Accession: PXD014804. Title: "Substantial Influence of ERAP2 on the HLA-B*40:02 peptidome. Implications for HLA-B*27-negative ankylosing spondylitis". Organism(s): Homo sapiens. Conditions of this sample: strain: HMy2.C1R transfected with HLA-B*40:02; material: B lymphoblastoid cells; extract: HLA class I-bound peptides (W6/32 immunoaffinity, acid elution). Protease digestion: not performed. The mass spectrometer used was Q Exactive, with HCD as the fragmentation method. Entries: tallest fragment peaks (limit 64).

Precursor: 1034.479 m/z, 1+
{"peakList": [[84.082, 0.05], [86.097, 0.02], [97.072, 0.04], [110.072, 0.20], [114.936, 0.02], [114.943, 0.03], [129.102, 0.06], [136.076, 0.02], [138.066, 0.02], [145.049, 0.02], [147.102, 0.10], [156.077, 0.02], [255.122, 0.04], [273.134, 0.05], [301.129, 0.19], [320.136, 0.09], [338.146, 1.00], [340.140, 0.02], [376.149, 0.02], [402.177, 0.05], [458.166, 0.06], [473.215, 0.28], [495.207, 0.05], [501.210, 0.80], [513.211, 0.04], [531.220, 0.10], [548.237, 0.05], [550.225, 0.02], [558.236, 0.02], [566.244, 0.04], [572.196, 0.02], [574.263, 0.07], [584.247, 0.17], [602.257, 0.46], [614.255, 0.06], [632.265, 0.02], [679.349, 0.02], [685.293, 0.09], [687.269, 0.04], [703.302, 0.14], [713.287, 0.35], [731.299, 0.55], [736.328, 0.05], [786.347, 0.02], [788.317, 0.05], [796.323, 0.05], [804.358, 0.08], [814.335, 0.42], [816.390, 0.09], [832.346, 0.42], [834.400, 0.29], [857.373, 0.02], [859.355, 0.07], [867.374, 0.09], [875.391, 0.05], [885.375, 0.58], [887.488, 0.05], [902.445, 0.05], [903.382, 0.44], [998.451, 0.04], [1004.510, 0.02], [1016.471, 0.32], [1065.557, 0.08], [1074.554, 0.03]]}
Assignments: y7+ = 834.400, b3+ = 338.146, b4+ = 501.210, b5+ = 602.257, b6+ = 731.299, b7+ = 832.346, b8+ = 903.382, y7-H2O+ = 816.390, b5-H2O+ = 584.247, b6-H2O+ = 713.287, b7-H2O+ = 814.335, b8-H2O+ = 885.375, a4+ = 473.215, a5+ = 574.263, a6+ = 703.302, a8+ = 875.391, p-H2O+ = 1016.471, internal-HY-CO = 273.134, internal-HY = 301.129, internal-HYT = 402.177, internal-YTET = 495.207, internal-EHYT = 531.220, immonium L/I = 86.097, immonium H = 110.072, immonium Y = 136.076
Sequence: AEHYTETAL, probability 99%
Chemical formula: C45H67N11O17 | Monoisotopic mass: 1033.4716 Da | Intensity explained: 81% | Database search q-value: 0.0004 | Protein's organism: Homo sapiens